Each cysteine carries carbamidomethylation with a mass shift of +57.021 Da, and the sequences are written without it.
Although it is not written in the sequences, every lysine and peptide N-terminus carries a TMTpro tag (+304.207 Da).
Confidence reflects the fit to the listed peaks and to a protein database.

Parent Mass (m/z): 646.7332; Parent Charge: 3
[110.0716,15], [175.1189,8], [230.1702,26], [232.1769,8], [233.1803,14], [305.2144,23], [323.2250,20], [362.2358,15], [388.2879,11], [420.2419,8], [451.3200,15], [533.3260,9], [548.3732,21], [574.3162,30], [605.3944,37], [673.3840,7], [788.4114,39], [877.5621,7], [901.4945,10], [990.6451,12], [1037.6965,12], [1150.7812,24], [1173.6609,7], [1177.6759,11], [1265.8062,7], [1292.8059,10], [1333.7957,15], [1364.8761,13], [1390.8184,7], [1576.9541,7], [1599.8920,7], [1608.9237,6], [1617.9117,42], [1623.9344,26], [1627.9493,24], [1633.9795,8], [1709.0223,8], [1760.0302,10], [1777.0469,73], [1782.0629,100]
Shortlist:
#1 GPDVDIKGPK, secure, 99%
Chemical formula: C69[13C]21H151N15[15N]6O24; Precursor error: +0.5 ppm; Matched intensity: 37%; Species: Python bivittatus; Observed mass: 1937.178 Da
Assigned peaks: 305.2144: intact tag; 362.2358: b1; 451.3200: y1; 548.3732: y2; 574.3162: b3; 605.3944: y3; 673.3840: b4; 788.4114: b5; 901.4945: b6; 1037.6965: y4; 1150.7812: y5; 1265.8062: y6; 1333.7957: b7; 1364.8761: y7; 1390.8184: b8; 1576.9541: y9

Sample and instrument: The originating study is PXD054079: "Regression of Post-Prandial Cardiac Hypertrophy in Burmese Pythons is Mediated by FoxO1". The sample comes from Python bivittatus. Experimental condition: material: heart ventricle tissue; mixed: pooled feeding timepoints (TMT multiplex). Digestion: trypsin. Note that the instrument was Q Exactive HF-X. Fragment m/z values are singly charged equivalents where a charge could be assigned, and as recorded otherwise.